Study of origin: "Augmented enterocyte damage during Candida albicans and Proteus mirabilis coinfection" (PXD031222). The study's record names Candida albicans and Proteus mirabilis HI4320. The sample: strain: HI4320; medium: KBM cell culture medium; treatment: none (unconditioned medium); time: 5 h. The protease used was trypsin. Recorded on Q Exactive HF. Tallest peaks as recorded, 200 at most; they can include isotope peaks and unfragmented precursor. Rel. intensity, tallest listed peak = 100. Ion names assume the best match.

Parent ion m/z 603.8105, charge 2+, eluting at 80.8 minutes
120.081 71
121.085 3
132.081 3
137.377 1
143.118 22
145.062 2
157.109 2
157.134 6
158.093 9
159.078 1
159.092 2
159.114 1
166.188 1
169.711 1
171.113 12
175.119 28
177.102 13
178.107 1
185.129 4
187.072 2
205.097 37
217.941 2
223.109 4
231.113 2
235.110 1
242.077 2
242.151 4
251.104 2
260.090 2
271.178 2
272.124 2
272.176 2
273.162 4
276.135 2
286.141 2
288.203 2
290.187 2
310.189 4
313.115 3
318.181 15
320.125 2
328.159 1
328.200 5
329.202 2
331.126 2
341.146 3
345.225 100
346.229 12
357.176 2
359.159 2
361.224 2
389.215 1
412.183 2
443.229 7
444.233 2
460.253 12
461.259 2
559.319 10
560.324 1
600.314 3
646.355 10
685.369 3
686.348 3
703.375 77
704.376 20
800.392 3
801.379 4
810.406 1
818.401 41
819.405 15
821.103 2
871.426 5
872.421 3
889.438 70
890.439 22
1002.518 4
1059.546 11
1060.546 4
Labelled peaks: y1 at 175.119, y2 at 288.203, y3 at 345.225, y4 at 460.253, y5 at 559.319, y6 at 646.355, y7 at 703.375, y8 at 818.401, y9 at 889.438, y10 at 1002.518, y11 at 1059.546, b2 at 205.097, b3 at 318.181, b4 at 389.215, y1-H2O at 157.109, y1-NH3 at 158.093, y2-NH3 at 271.178, y3-NH3 at 328.200, y4-NH3 at 443.229, y7-H2O at 685.369, y7-NH3 at 686.348, y8-H2O at 800.392, y8-NH3 at 801.379, y9-H2O at 871.426, a2 at 177.102, a3 at 290.187, a4 at 361.224, GI-CO internal at 143.118, GS internal at 145.062, IA-CO internal at 157.134, AD-CO internal at 159.078, GI internal at 171.113, IA internal at 185.129, AD internal at 187.072, DGS-H2O internal at 242.077, GIA internal at 242.151, DGS internal at 260.090, VDG internal at 272.124, DGL internal at 286.141, ADGS internal at 331.126, GIAD internal at 357.176, DGSV internal at 359.159, imm(F) at 120.081, imm(F) 13C at 121.085, a2 13C at 178.107, y3-NH3 13C at 329.202, y3 13C at 346.229, y4-NH3 13C at 444.233, y4 13C at 461.259, y5 13C at 560.324, y7 13C at 704.376, y8 13C at 819.405, y9 13C at 890.439, y11 13C at 1060.546
Candidates:
1. FGIADGSVDGLR | 99%
Modified residues: none; Theoretical neutral mass: 1205.6041 Da; Precursor error: +2.0 ppm; Matched intensity: 93%; Species: Proteus mirabilis; Neutral mass: 1205.606 Da